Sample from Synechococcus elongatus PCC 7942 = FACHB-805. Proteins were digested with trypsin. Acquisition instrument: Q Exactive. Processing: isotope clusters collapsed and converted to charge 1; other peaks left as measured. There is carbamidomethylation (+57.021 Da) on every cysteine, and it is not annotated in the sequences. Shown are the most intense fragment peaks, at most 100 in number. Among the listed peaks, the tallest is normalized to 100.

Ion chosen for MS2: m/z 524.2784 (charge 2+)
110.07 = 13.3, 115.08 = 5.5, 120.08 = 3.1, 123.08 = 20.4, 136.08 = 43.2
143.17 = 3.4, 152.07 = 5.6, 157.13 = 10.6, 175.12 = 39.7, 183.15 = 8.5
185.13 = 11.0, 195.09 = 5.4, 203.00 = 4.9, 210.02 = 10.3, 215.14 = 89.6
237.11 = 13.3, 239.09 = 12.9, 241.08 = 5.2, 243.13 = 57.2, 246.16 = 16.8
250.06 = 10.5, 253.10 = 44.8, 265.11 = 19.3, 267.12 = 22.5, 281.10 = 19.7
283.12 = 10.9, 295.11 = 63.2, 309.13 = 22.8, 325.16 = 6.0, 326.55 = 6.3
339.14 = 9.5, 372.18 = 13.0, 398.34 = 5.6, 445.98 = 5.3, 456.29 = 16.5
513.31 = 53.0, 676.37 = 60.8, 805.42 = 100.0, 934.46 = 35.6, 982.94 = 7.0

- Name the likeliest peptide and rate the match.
  IEEYGPIAR, 0.99

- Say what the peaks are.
  136.08,Y immonium
157.13,int(IA-CO)
175.12,y1
185.13,int(IA)
215.14,a2
243.13,b2
246.16,y2
372.18,b3
456.29,y4
513.31,y5
676.37,y6
805.42,y7
934.46,y8

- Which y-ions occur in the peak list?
  y1, y2, y4, y5, y6, y7 and y8.

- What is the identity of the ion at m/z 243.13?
  The signal at m/z 243.13 corresponds to b2, namely the first 2 residues (IE), charge 1+.